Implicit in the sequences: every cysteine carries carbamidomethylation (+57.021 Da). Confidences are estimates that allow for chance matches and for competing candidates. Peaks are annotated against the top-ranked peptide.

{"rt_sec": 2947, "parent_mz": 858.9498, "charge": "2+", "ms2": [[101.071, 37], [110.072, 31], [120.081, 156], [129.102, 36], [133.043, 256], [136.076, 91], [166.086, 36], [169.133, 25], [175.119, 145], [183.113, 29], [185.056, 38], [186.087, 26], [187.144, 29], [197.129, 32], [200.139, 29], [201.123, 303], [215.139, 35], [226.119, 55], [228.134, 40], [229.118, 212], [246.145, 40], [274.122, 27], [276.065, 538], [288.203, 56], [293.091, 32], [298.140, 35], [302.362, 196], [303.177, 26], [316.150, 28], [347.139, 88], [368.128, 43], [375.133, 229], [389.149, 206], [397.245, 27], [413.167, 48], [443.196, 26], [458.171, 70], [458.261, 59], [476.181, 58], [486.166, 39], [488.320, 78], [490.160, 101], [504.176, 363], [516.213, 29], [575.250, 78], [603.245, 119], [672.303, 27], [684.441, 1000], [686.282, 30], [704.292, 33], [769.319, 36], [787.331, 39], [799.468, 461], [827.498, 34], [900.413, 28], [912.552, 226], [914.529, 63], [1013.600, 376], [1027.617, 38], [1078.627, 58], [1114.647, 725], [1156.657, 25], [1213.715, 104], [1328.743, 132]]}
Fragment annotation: 175.119 y1, 288.203 y2, 488.320 y4, 684.441 y6, 799.468 y7, 912.552 y8, 1013.600 y9, 1114.647 y10, 1213.715 y11, 1328.743 y12, 229.118 b2, 389.149 b3, 504.176 b4, 603.245 b5, 704.292 b6, 486.166 b4-18, 686.282 b6-18, 787.331 b7-18, 900.413 b8-18, 201.123 a2, 476.181 a4, 575.250 a5, 169.133 internal PV-28, 187.144 internal TI-28, 197.129 internal PV, 215.139 internal TI, 274.122 internal IC, 276.065 internal CD, 298.140 internal DVT-18, 316.150 internal DVT, 375.133 internal CDV, 397.245 internal PVSL, 133.043 imm(C(cam))
Interpretation: DICDVTTIDPVSLLR
Probability: 99%
Lower-ranked matches: none close
Mods: only the fixed ones | Elemental formula: C73H125N19O26S | Explained intensity: 79% | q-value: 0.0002 | Organism: Legionella pneumophila | Precursor neutral mass: 1715.885 Da | Termini: one end was not made by the enzyme

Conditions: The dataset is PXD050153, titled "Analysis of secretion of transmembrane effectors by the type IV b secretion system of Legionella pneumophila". Origin (species): Legionella pneumophila. Protease for the digest: trypsin. How were the spectra acquired? On Q Exactive, using HCD.